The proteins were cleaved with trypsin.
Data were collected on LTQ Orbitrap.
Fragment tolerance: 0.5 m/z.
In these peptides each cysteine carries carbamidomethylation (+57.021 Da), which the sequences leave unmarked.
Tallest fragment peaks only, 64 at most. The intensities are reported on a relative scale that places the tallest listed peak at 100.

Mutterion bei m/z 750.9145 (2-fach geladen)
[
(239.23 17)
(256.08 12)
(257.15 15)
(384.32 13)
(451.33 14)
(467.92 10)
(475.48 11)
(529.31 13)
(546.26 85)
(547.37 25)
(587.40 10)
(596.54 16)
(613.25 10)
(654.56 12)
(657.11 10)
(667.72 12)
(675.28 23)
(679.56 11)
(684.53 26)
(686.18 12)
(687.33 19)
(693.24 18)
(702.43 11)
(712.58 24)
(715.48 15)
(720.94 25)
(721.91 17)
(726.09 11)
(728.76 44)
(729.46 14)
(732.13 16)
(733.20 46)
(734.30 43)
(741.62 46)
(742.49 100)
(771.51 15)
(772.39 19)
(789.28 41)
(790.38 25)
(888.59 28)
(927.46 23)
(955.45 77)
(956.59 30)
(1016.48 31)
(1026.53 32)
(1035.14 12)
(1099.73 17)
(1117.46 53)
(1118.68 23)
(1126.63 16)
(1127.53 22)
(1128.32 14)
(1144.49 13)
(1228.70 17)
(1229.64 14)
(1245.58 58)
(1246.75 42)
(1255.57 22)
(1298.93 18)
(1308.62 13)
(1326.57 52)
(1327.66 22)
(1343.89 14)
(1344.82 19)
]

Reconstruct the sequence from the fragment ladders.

Converting the precursor at m/z 750.9145 (2+) to neutral mass gives 1499.814 Da.

y ions, from the C-terminus, starting at water plus a proton (19.018):
y ion 546.26: +527.24 = an unread stretch
y ion 675.28: +129.02 = E
y ion 789.28: +114.00 = N
y ion 888.59: +99.31 = V
y ion 1016.48: +127.89 = K/Q
y ion 1117.46: +100.98 = T
y ion 1245.58: +128.12 = K/Q
From the last y ion to the intact peptide (MH+): 255.24 = a mass that would fit R + V

b-ion series, N-terminus onward, starting at 1.007 (a proton):
b2 256.08: +255.07 = a mass that would fit R + V
b3 384.32: +128.24 = K/Q
b5 613.25: +228.93 = a mass that would fit D + N, or K/Q + T
b ion 955.45: +342.20 = a mass that would fit R + W
b ion 1026.53: +71.08 = A
b ion 1127.53: +101.00 = T
b ion 1255.57: +128.04 = K/Q
b ion 1326.57: +71.00 = A
The last b ion falls 156.24 short of MH+ minus water, which corresponds to R

The steps fix [gap 255.07](K/Q)T(K/Q)VNEAT(K/Q)AR, where a mass stands for residues that they leave open.

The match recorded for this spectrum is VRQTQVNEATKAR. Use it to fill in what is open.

VR accounts for the 255.07 gap (calc. 255.170).
Its calculated mass is 1499.817 Da, and the precursor gives 1499.814.

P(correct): 0.99
Annotated peaks:
  239.23 b2-NH3
  256.08 b2
  384.32 b3
  529.31 y5-NH3
  546.26 y5
  547.37 y5 isotope
  613.25 b5
  675.28 y6
  741.62 parent-H2O++
  772.39 y7-NH3
  789.28 y7
  790.38 y7 isotope
  888.59 y8
  955.45 b8
  956.59 b8 isotope
  1016.48 y9
  1026.53 b9
  1117.46 y10
  1127.53 b10
  1245.58 y11
  1246.75 y11 isotope
  1255.57 b11
  1308.62 b12-H2O
  1326.57 b12
  1327.66 b12 isotope